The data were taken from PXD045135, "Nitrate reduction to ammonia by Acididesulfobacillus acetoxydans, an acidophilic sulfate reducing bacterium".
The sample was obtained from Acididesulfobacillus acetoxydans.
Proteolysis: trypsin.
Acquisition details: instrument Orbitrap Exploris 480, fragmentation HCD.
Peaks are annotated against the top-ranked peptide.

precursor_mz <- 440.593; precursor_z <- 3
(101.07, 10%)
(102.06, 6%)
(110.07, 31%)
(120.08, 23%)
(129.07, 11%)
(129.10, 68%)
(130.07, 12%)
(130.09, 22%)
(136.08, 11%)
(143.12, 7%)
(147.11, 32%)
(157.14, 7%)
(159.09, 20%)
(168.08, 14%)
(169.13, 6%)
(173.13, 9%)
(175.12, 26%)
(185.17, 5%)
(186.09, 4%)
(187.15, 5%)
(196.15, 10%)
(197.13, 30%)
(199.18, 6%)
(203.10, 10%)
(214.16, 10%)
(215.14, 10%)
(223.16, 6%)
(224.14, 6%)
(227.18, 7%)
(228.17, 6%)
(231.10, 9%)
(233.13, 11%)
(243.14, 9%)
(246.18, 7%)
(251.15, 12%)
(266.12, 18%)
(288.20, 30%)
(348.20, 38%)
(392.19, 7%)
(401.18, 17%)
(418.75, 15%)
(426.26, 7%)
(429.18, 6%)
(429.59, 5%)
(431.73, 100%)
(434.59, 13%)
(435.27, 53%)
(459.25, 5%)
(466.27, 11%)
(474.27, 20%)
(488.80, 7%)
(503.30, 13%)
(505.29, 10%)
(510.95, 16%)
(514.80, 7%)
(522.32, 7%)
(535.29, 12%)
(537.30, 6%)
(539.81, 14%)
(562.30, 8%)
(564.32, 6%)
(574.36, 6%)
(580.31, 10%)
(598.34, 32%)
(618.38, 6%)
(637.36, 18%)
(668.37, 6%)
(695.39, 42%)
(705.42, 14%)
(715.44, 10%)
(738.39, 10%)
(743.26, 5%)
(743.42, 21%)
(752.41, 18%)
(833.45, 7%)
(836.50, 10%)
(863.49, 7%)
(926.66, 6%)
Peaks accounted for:
m/z 147.11: y1 +K
m/z 246.18: y2 +V
m/z 522.32: y4 +YL
m/z 637.36: y5 +D
m/z 836.50: y7 +AK
m/z 418.75: y7^2+
m/z 539.81: y9^2+ +LE
m/z 129.10: y1-18
m/z 130.09: y1-17
m/z 228.17: y2-18
m/z 505.29: y4-17
m/z 474.27: y8-18^2+
m/z 224.14: b2-18
m/z 466.27: b4-18
m/z 537.30: b5-18
m/z 101.07: a1
m/z 214.16: a2
m/z 434.59: precursor-18^3+
m/z 102.06: E immonium
m/z 136.08: Y immonium
Sequence: QILEAKDYLVK, 99%
Formula: C61H102N14O18
Calculated mass: 1318.7497 Da
Intensity explained: 26%
Bonds covered: 6 of 10
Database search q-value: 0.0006
Protein: Pyruvate:ferredoxin oxidoreductase (DEACI_1074, A0A8S0WWS8)
Protein positions: 949-959
Protein's organism: Acididesulfobacillus acetoxydans